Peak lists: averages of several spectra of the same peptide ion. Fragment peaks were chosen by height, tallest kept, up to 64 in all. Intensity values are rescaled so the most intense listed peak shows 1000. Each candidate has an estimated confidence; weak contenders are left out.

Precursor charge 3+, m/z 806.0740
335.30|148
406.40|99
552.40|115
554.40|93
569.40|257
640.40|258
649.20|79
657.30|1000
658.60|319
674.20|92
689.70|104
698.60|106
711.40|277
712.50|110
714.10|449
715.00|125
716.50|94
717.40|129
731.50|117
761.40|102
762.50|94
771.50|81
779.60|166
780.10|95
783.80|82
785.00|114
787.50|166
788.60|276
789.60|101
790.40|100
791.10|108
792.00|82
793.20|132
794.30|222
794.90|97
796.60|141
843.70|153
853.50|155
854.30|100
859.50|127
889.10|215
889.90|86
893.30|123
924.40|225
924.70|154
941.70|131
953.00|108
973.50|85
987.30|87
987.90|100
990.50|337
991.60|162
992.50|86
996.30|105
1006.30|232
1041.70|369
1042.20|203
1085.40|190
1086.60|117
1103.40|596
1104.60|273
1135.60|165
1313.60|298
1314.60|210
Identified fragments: 657.30 [y12^2], 1103.40 [b11], 714.10 [y13^2], 1041.70 [b20^2], 990.50 [b10], 1313.60 [y12], 711.40 [y7], 788.60 [b8], 1104.60 [b11 isotope], 640.40 [y6], 569.40 [y5], 1006.30 [b19^2], 889.10 [b17^2], 1314.60 [y12 isotope], 779.60 [y14^2], 1135.60 [b22^2], 991.60 [b10 isotope], 853.50 [b16^2], 924.70 [b18^2], 843.70 [y16^2], 335.30 [y3], 941.70 [y9], 859.50 [b9], 731.50 [b7], 552.40 [b11^2 or y5-17], 712.50 [y7 isotope], 996.30 [y19^2], 789.60 [b8 isotope], 406.40 [y4], 973.50 [b10-17], 649.20 [y12-17^2]
Proposed peptide: LVNVSSMGAMIPFQMVAAYASTK
Conf.: near certain
Mods: none | Elemental formula: C107H174N26O31S3 | Monoisotopic mass: 2415.2000 Da | Protein's organism: Rattus norvegicus

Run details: Origin (species): Rattus norvegicus. MS/MS fragmentation: CID. Fragment tolerance: 0.5 m/z.